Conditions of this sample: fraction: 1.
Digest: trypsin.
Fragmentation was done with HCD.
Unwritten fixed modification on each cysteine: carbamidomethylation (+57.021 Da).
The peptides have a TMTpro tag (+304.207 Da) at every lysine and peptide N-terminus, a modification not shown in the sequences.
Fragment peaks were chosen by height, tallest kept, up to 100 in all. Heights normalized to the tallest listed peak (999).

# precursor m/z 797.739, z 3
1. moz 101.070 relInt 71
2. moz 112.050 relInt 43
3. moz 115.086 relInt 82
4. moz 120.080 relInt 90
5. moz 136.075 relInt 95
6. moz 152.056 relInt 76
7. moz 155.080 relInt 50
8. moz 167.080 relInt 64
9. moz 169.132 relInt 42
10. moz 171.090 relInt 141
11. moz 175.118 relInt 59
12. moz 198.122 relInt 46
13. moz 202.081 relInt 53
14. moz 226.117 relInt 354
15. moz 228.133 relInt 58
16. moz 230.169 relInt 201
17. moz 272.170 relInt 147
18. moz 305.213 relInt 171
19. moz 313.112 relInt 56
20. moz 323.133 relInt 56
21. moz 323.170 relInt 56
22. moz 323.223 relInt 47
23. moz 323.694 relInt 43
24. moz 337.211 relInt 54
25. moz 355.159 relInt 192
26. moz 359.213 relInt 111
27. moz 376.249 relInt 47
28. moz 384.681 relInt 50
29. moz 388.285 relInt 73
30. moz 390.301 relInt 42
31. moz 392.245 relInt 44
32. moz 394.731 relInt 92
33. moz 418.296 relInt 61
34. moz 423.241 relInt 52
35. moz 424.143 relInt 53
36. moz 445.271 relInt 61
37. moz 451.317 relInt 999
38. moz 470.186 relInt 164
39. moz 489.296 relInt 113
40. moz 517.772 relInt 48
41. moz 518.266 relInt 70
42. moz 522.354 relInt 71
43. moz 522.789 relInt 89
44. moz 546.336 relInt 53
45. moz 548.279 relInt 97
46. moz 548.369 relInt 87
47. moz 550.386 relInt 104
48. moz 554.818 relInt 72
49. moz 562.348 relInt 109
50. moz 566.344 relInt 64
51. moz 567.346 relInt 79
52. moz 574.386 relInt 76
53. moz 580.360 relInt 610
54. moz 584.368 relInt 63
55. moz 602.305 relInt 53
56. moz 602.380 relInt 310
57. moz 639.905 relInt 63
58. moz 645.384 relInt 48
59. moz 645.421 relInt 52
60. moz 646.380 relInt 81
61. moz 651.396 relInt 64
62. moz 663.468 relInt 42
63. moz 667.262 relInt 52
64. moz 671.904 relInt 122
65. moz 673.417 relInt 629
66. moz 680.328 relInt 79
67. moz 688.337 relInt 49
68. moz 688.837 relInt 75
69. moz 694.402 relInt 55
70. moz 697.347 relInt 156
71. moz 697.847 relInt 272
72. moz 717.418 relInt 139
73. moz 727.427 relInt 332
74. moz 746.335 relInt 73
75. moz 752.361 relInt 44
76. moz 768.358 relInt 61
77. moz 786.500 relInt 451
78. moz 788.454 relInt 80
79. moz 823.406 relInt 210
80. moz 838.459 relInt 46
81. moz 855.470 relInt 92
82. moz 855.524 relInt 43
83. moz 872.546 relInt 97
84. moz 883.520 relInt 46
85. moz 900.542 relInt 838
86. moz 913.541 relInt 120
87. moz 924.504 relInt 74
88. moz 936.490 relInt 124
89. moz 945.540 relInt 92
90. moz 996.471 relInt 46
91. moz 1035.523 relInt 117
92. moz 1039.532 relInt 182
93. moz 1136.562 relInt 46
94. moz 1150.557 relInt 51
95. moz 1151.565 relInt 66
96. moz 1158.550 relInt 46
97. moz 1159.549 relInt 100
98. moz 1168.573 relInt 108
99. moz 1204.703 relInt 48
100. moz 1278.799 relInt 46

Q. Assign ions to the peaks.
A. 101.070 = immonium Q, 120.080 = immonium F, 198.122 = int(PQ-CO), 226.117 = int(PQ), 228.133 = int(LN), 305.213 = cleaved tag, 355.159 = int(PQE), 451.317 = y1, 470.186 = int(PQED), 489.296 = b2, 562.348 = y2-H2O, 574.386 = a3, 580.360 = y2, 584.368 = b3-H2O, 602.380 = b3, 645.421 = a4, 673.417 = b4, 697.347 = y9-H3PO4 2+, 727.427 = y3, 746.335 = y9 2+, 786.500 = b5, 838.459 = y4-NH3, 872.546 = a6, 883.520 = b6-NH3, 900.542 = b6, 924.504 = y5-H3PO4, 1039.532 = y6-H3PO4, 1168.573 = y7-H3PO4

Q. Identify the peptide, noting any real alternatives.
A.
  PSLALNPQEDS[Phospho]QFEK | very high, 99%

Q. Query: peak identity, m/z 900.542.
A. What appears at m/z 900.542 is b6, namely the first 6 residues (PSLALN), charge 1+.

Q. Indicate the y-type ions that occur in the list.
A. y1, y2, y3 and y9.